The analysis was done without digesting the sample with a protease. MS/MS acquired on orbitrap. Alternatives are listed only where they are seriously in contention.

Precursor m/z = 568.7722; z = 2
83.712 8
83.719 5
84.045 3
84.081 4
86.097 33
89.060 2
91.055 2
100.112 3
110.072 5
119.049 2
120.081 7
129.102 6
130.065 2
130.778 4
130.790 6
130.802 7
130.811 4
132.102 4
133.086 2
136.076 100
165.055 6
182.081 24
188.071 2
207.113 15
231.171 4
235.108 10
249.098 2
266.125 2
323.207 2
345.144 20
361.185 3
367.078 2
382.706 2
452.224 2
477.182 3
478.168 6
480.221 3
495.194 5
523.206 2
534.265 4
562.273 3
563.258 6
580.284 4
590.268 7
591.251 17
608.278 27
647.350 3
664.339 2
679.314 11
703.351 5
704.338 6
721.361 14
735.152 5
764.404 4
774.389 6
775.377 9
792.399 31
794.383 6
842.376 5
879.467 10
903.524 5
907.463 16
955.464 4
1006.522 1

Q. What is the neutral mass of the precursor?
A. By the relation M = (m/z − 1.00728) × 2, M is 1135.530 Da.

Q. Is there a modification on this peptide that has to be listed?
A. None to report.

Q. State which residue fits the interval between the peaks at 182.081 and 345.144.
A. With a residue mass of 163.063, tyrosine (Y) matches the gap of 163.063.

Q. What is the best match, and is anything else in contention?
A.
1. QHDNIIAYY (99%)

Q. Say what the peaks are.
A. y1 (182.081), y2 (345.144), b2 (266.125), b4 (495.194), b5 (608.278), b6 (721.361), b6^2 (361.185), b7 (792.399), b8 (955.464), b2-NH3 (249.098), b4-H2O (477.182), b4-NH3 (478.168), b5-H2O (590.268), b5-NH3 (591.251), b6-H2O (703.351), b6-NH3 (704.338), b7-H2O (774.389), b7-NH3 (775.377), a5 (580.284), a7 (764.404), internal AY-CO (207.113), internal AY (235.108), internal HDNI (480.221), Imm-Q-NH3 (84.045), Imm-L/I (86.097), Imm-H (110.072), Imm-Y (136.076)

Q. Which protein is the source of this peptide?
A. Serine/threonine-protein kinase Nek9 (NEK9, Q8TD19), residues 107 to 115.

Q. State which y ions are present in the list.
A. y1 and y2.

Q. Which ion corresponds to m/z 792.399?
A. mz=792.399; ion=b7; description=the first 7 residues (QHDNIIA), charge 1+

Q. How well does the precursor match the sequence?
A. Against the calculated m/z of 568.7722, the error is 0.0 ppm.